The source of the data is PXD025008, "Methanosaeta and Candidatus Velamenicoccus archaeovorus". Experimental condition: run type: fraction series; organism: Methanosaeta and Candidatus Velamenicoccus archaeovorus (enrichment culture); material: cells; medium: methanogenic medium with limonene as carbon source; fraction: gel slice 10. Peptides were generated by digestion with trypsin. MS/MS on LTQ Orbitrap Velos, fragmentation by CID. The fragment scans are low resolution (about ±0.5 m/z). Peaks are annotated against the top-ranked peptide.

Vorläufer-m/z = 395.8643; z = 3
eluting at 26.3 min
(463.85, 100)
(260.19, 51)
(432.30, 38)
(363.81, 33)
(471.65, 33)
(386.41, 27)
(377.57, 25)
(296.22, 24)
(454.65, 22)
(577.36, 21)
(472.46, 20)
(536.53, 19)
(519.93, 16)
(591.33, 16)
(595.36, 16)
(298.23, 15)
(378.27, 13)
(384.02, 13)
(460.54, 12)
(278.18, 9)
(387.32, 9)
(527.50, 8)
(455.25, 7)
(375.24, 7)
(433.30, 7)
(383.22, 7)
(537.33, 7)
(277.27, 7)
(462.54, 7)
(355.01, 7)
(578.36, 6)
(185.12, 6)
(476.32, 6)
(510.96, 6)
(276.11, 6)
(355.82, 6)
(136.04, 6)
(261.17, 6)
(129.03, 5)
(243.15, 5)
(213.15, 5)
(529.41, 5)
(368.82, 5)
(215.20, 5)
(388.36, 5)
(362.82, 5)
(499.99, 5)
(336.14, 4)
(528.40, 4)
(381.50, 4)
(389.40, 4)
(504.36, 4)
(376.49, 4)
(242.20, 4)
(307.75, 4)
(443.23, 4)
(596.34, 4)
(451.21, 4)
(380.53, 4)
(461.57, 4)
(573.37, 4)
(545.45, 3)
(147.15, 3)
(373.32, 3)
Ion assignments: 147.15 = y(1), 260.19 = y(2), 375.24 = y(3), 432.30 = y(4), 595.36 = y(5), 298.23 = y(5) 2+, 519.93 = y(9) 2+, 476.32 = b(4), 591.33 = b(5), 296.22 = b(5) 2+, 377.57 = b(6) 2+, 463.85 = b(8) 2+, 577.36 = y(5)-H2O, 136.04 = Y immonium, 433.30 = y(4) 13C, 596.34 = y(5) 13C
First choice: FKEADYGDIK - 99%
PTMs: none; Elemental formula: C54H80N12O18; Monoisotopic mass: 1184.5714 Da; Intensity explained: 47%; Bonds covered: 7 of 9; Order taken from the database: K2-A4